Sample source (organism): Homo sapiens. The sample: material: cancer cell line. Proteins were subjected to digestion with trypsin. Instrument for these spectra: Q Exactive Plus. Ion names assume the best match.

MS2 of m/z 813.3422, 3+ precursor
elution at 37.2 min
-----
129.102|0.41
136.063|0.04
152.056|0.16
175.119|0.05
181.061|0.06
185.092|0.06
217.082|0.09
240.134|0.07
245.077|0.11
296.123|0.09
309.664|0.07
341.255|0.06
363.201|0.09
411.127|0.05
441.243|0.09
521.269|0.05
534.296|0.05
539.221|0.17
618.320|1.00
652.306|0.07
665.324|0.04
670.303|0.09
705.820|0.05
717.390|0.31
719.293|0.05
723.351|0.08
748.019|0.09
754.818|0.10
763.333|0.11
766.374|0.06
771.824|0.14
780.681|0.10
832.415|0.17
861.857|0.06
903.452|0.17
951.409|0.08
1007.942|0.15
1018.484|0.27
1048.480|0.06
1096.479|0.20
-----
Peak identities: y1 +R = 175.12, y3 +ST = 363.20, y5 +GT = 521.27, y6 +P = 618.32, y6++ = 309.66, y7 +V = 717.39, y8 +D = 832.42, y9 +A = 903.45, y10 +D = 1018.48, b3 +KVL = 341.26, b12-H3PO4++ = 719.29, b13-H3PO4++ = 754.82, b15-H3PO4++ = 861.86, parent-H3PO4+++ = 780.68, int ED-CO = 217.08, int ED = 245.08
Best hit: KVLS[Phospho]DS[Phospho]EDEEKDADVPGTSTR [0.90]
Monoisotopic mass: 2436.9935 Da
Error: +4.6 ppm
Explained intensity: 53%
Cleavages seen: 9 of 20
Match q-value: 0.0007
Precursor neutral mass: 2437.005 Da